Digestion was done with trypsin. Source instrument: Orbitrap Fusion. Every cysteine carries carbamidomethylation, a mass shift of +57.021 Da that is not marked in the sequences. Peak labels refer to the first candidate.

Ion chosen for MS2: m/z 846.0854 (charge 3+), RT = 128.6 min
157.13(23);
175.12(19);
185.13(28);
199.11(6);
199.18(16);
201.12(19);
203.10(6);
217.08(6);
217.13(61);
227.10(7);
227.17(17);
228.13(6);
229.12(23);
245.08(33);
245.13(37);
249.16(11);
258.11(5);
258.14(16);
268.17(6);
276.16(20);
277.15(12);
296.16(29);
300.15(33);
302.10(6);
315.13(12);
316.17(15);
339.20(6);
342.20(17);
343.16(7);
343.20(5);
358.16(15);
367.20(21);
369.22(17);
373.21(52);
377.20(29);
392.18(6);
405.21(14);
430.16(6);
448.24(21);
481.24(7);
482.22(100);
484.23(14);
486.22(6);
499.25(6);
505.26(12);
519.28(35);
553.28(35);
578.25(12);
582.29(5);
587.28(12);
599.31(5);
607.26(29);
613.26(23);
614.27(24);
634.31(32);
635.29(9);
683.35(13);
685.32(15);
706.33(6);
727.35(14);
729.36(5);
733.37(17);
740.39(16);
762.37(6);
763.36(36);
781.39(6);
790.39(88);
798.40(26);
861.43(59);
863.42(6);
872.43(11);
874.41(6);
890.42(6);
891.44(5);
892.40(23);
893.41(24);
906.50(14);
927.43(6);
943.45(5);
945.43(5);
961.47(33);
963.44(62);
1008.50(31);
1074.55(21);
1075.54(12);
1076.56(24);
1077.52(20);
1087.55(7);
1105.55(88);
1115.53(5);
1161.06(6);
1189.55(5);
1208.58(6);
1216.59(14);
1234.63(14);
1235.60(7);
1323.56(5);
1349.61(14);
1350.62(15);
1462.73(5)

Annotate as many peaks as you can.
377.20 [y3], 448.24 [y4], 519.28 [y5], 634.31 [y6], 733.37 [y7], 790.39 [y8], 861.43 [y9], 1008.50 [y10], 1105.55 [y11], 553.28 [y11++], 1349.61 [y13], 1462.73 [y14], 185.13 [b2], 499.25 [b5], 685.32 [b7], 798.40 [b8], 961.47 [b9], 1074.55 [b10], 258.14 [y2-H2O], 1087.55 [y11-H2O], 1216.59 [y12-H2O], 367.20 [b4-NH3], 481.24 [b5-H2O], 482.22 [b5-NH3], 943.45 [b9-H2O], 157.13 [a2], 199.11 [internal-EP-CO], 199.18 [internal-LL-CO], 201.12 [internal-DL-CO], 217.08 [internal-DE-CO], 217.13 [internal-PF-CO], 227.10 [internal-EP], 227.17 [internal-LL], 228.13 [internal-AGV], 229.12 [internal-DL], 245.08 [internal-DE], 245.13 [internal-PF], 249.16 [internal-LY-CO], 258.11 [internal-DAA], 277.15 [internal-LY], 300.15 [internal-ADL], 302.10 [internal-DAD], 315.13 [internal-AQD], 316.17 [internal-PFA], 342.20 [internal-LLD], 343.16 [internal-AGVD], 358.16 [internal-LDE], 392.18 [internal-DLY], 430.16 [internal-QDAD], 505.26 [internal-DLYL], 587.28 [internal-PFAGVD], 1350.62 [y13 M+1]

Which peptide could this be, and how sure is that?
ALAQDADLYLLDEPFAGVDAATEK 0.99

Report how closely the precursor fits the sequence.
The theoretical value, m/z 846.0866, yields a relative error of -1.5 ppm.

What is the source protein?
Manganese ABC transporter, ATP-binding protein (sitB, Q5LN47, Ruegeria pomeroyi), residues 168 to 191.